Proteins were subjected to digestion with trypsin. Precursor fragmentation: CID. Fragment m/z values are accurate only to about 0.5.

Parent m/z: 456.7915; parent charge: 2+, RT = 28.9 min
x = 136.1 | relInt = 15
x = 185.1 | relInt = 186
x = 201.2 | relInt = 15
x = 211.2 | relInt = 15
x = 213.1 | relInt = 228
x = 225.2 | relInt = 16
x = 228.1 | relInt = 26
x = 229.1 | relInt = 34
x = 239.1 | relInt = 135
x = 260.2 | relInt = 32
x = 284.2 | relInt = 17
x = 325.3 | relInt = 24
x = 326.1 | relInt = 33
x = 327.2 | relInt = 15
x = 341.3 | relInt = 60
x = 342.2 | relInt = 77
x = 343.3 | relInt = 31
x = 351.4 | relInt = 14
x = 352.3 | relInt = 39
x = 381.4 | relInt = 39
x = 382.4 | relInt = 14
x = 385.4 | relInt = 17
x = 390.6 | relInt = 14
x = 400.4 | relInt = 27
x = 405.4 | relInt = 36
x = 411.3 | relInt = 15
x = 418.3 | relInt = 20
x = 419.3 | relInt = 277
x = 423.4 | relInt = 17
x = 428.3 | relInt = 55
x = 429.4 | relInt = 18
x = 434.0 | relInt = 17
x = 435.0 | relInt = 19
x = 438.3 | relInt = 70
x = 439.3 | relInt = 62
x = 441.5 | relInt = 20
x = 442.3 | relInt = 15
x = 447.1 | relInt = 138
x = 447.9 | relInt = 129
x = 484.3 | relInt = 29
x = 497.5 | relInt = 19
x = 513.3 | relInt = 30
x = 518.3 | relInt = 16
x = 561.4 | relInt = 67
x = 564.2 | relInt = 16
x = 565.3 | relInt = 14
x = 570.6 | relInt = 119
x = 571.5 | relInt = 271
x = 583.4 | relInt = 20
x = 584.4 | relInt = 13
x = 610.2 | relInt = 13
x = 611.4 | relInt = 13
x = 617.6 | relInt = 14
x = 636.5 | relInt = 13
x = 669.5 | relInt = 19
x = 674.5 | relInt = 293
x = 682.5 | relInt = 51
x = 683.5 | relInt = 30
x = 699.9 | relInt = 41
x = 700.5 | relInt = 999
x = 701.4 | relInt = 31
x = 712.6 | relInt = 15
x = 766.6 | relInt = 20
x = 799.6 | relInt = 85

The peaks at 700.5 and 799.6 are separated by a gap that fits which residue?
The difference is 99.1, which corresponds to valine (V), residue mass 99.1.

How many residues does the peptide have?
8 amino acid residues.

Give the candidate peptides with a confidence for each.
IVEPTILK
How sure: very strong
Lower-ranked matches: none in contention

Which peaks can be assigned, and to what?
700.5  y6
571.5  y5
213.1  b2
185.1  a2
447.9  precursor-H2O²⁺
799.6  y7
342.2  b3
682.5  y6-H2O
260.2  y2
701.4  y6+i
400.4  y7²⁺

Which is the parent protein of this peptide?
Benzaldehyde dehydrogenase YfmT (yfmT, O06478), residues 362 to 369.

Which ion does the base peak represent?
m/z 700.5 is assigned as y6, that is, the last 6 residues (EPTILK), charge 1+.

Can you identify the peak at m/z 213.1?
The signal at m/z 213.1 corresponds to b2, namely the first 2 residues (IV), charge 1+.